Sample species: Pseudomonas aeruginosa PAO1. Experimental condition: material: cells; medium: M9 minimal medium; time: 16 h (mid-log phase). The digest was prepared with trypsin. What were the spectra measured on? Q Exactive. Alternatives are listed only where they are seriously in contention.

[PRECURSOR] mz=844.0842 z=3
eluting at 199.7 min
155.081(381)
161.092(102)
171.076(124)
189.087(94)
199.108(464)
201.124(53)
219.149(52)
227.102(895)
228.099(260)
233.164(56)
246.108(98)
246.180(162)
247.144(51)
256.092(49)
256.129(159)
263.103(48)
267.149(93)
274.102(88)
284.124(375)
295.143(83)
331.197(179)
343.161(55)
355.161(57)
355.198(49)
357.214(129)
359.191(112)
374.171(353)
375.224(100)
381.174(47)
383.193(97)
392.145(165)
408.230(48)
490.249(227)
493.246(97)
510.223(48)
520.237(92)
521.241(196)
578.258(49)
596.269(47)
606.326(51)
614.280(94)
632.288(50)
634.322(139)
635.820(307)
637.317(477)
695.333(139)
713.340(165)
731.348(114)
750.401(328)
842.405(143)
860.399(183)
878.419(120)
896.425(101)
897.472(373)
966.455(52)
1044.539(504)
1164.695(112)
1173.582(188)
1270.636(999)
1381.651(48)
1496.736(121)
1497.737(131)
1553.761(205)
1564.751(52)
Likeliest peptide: STGIGDTVFVGPEPEFFIFDEVK (0.99)
PTMs: none; Error: -0.3 ppm; Cleavages seen: 17 of 22; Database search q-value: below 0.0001; Protein match: Glutamine synthetase (glnA, Q9HU65)
Annotation: y2 = 246.180, y3 = 375.224, y4 = 490.249, y5 = 637.317, y6 = 750.401, y7 = 897.472, y8 = 1044.539, y9 = 1173.582, y10 = 1270.636, y10 2+ = 635.820, y12 = 1496.736, y13 = 1553.761, b2 = 189.087, b3 = 246.108, b4 = 359.191, b7 = 632.288, b8 = 731.348, b9 = 878.419, y3-H2O = 357.214, b2-H2O = 171.076, b3-H2O = 228.099, b7-H2O = 614.280, b8-H2O = 713.340, a2 = 161.092, a4 = 331.197, GP internal = 155.081, PE-CO internal = 199.108, TV internal = 201.124, VF-CO internal = 219.149, PE internal = 227.102, VF internal = 247.144, GDT-H2O internal = 256.092, FD internal = 263.103, FF-CO internal = 267.149, GDT internal = 274.102, GPE internal = 284.124, FF internal = 295.143, GIGD internal = 343.161, PEF internal = 374.171, GPEP internal = 381.174, VGPE internal = 383.193, FDE internal = 392.145, FFI internal = 408.230, PEFF internal = 521.241, PEFFI internal = 634.322, y12 M+1 = 1497.737